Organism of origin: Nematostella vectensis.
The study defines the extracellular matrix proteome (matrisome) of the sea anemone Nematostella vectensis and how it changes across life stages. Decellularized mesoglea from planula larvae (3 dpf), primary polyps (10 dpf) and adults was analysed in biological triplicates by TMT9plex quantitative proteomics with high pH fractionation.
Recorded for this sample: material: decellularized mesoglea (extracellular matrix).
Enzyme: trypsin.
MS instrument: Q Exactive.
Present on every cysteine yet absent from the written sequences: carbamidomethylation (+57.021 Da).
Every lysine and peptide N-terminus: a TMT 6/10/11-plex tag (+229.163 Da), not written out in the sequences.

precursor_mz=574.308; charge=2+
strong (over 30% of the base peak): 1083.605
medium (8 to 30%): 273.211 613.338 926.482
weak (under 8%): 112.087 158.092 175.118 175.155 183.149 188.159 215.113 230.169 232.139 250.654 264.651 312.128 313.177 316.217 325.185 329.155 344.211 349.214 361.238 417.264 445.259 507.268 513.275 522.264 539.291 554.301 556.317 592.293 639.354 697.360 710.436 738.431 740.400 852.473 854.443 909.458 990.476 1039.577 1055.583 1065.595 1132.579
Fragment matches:
175.118 → y1 +R
232.139 → y2 +G
556.317 → y5 +PLN
344.211 → b1 +N
445.259 → b2 +T
592.293 → b3 +M[Oxidation]
158.092 → y1-NH3
215.113 → y2-NH3
329.155 → y3-NH3
539.291 → y5-NH3
639.354 → y6-CH4SO
740.400 → y7-CH4SO
738.431 → b5-CH4SO
852.473 → b6-CH4SO
316.217 → a1
417.264 → a2
112.087 → immonium R-NH3
230.169 → cleaved tag
Peptide candidates:
- NTM[Oxidation]PLNGR | confident
Modifications: oxidation on M3 | Chemical formula: C44[13C]4H83N14[15N]O15S | Intensity explained: 25% | Cleavages seen: 5 of 7 | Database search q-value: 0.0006 | Organism: Nematostella vectensis | Residues whose order the peaks leave open: P4-N6